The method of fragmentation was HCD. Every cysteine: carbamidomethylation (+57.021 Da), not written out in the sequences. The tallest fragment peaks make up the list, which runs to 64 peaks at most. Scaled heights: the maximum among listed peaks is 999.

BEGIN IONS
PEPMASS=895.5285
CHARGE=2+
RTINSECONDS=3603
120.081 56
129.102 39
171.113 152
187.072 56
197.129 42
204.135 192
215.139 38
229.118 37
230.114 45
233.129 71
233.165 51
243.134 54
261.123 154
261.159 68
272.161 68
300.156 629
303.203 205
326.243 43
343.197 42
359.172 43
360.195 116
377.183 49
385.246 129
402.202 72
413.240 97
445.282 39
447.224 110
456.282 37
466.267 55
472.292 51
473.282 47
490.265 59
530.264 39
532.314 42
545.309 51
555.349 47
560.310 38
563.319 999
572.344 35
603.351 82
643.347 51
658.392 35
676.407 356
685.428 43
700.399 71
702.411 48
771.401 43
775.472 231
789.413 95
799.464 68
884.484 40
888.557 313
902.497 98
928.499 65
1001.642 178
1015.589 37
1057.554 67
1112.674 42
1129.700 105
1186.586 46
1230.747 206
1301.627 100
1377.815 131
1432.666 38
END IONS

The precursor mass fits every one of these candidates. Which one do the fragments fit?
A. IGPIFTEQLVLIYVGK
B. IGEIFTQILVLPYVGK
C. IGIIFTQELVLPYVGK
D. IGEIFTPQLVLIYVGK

Option: B; peptide: IGEIFTQILVLPYVGK.

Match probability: 99%
Peak annotations: 204.135 y2, 303.203 y3, 466.267 y4, 563.319 y5, 676.407 y6, 775.472 y7, 888.557 y8, 1001.642 y9, 1129.700 y10, 1230.747 y11, 1377.815 y12, 171.113 b2, 300.156 b3, 413.240 b4, 560.310 b5, 789.413 b7, 902.497 b8, 1015.589 b9, 129.102 y1-H2O, 1112.674 y10-NH3, 643.347 b6-H2O, 771.401 b7-H2O, 884.484 b8-H2O, 272.161 a3, 385.246 a4, 532.314 a5, 187.072 internal-GE, 215.139 internal-EI-CO, 230.114 internal-TQ, 233.129 internal-PY-CO, 233.165 internal-IF-CO, 243.134 internal-EI, 261.123 internal-PY, 261.159 internal-IF, 326.243 internal-ILV, 343.197 internal-TQI, 359.172 internal-FTQ-H2O, 360.195 internal-PYV, 377.183 internal-FTQ, 447.224 internal-GEIF, 456.282 internal-TQIL, 490.265 internal-IFTQ, 120.081 immonium F